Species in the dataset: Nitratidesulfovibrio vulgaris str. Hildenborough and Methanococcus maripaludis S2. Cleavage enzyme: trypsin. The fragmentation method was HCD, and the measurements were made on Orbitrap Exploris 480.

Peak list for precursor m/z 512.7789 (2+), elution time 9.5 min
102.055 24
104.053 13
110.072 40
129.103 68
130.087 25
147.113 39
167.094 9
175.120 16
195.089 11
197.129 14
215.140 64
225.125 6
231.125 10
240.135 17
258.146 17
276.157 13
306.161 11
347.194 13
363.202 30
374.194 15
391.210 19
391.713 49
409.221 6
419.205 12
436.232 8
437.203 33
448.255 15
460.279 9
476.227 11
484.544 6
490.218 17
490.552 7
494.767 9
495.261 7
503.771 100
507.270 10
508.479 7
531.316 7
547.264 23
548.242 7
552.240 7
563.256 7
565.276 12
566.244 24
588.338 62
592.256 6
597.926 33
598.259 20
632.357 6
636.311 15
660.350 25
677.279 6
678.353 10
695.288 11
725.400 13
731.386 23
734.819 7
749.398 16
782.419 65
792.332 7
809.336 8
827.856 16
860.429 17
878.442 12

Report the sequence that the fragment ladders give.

Precursor m/z 512.7789 at 2+ works out to 1023.543 Da neutral mass.

y series, C-terminal end first, starting from the mass of water plus a proton (19.018):
y1 147.113: +128.095 = K
y2 276.157: +129.044 = E
y3 347.194: +71.037 = A
y4 460.279: +113.085 = L/I
y5 531.316: +71.037 = A
y6 588.338: +57.022 = G
y7 725.400: +137.062 = H
y8 782.419: +57.019 = G
Subtracting the last y ion from MH+: 242.13 = perhaps E + L/I, or K + N (order unknown)

The b ions, taken from the N-terminus, build up from a proton (1.007):
b? 565.276: +564.269 = a gap (residues unknown)
b? 749.398: +184.122 = perhaps A + L/I (order unknown)
b? 878.442: +129.044 = E
Between the last b ion and the whole peptide (MH+ - H2O): 128.10 = K

Putting the steps together: <242.13>GHGALAEK. This is not a full sequence. L stands for leucine or isoleucine, which have the same mass.

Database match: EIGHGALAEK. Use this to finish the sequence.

242.13: EI, 242.127 by calculation
Its calculated mass is 1023.535 Da, and the precursor gives 1023.543.

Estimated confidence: 99%
Fragment ions: y1 = 147.113; y2 = 276.157; y3 = 347.194; y4 = 460.279; y5 = 531.316; y6 = 588.338; y7 = 725.400; y7^2 = 363.202; y8 = 782.419; y8^2 = 391.713; y9^2 = 448.255; b6 = 565.276; b8 = 749.398; b9 = 878.442; y1-H2O = 129.103; y1-NH3 = 130.087; y2-H2O = 258.146; b2-H2O = 225.125; b4-H2O = 419.205; b5-H2O = 476.227; b6-H2O = 547.264; b7-H2O = 660.350; b8-H2O = 731.386; b9-H2O = 860.429; a1 = 102.055; a2 = 215.140; parent-H2O^2 = 503.771; int(GH-CO) = 167.094; int(GH) = 195.089; H immonium = 110.072
Looks chimeric with: EKHADDREKMNEEMMR, 4+, precursor 512.98. Ions: y1 = 175.120; y2 = 306.161; y3 = 437.203; y4 = 566.244; y5 = 695.288; y6 = 809.336